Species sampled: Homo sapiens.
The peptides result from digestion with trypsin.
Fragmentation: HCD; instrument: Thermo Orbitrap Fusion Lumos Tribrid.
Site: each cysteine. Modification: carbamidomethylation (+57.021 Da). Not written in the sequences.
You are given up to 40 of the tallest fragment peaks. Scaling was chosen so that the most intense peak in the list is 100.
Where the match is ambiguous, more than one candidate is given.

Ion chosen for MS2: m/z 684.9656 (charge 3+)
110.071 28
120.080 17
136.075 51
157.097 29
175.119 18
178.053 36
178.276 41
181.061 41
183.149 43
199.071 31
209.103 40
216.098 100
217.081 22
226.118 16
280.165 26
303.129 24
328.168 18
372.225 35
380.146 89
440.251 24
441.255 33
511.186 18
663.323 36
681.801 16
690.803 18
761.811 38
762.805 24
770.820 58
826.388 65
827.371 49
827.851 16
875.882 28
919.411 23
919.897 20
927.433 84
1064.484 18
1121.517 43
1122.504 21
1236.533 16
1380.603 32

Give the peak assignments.
216.098,b2
927.433,y7
826.388,y6
770.820,y13^2
136.075,immonium Y
827.371,y14^2
1121.517,y9
761.811,y13-H2O^2
663.323,y5
1380.603,y12
199.071,b2-NH3
875.882,y15^2
110.071,immonium H
303.129,b3
919.411,y16^2
175.119,y1
690.803,y12^2
1064.484,y8
681.801,y12-H2O^2
1236.533,y10

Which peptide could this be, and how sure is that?
SQSPLCGSDGHTYSQICR - 0.99

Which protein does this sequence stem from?
Kazal-type serine protease inhibitor domain-containing protein 1 (KAZALD1, Q96I82), residues 130 to 147.

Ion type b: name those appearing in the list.
b2 and b3.

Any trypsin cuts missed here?
Missed cleavages: none.

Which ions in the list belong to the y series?
y1, y5, y6, y7, y8, y9, y10, y12, y13, y14, y15 and y16.